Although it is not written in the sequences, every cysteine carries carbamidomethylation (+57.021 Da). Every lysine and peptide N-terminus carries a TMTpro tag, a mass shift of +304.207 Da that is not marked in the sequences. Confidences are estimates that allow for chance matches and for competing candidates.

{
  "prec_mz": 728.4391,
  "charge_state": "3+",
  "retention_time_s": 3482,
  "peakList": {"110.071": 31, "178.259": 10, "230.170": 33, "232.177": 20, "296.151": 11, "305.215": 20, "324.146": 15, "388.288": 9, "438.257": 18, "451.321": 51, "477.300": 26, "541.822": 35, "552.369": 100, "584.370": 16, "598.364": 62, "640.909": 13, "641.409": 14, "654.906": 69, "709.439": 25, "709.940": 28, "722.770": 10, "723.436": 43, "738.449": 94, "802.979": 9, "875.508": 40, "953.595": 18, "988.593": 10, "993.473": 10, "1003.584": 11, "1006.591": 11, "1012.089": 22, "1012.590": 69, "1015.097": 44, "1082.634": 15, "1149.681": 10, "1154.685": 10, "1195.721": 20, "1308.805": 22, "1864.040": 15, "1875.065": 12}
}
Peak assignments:
- y1 +K, 451.321
- y2 +T, 552.369
- y3 +W, 738.449
- y4 +H, 875.508
- y4++, 438.257
- y5 +L, 988.593
- b3 +TKD, 953.595
- b3++, 477.300
- b4 +E, 1082.634
- b4++, 541.822
- b5 +L, 1195.721
- b5++, 598.364
- b6 +L, 1308.805
- b6++, 654.906
- b7++ +H, 723.436
- precursor-NH3+++, 722.770
- int HW-CO, 296.151
- int HW, 324.146
- Imm-H, 110.071
- tag ion, 305.215
Best hit: TKDELLHWTK
Assignment confidence: secure, 99%
Runners-up: none
Modified residues: only the fixed ones | Molecular formula: C82[13C]21H166N18[15N]6O26 | Precursor error: +1.1 ppm | Matched intensity: 65% | Cleavages seen: 7 of 9 | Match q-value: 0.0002 | Species: Mus musculus | Neutral mass: 2182.295 Da

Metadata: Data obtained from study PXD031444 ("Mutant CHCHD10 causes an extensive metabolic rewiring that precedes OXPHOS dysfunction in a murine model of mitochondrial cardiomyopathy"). Sample species: Mus musculus. Sample conditions: material: heart. The digesting enzyme was trypsin. The peptide ions were fragmented by HCD; the mass spectrometer was Orbitrap Fusion Lumos.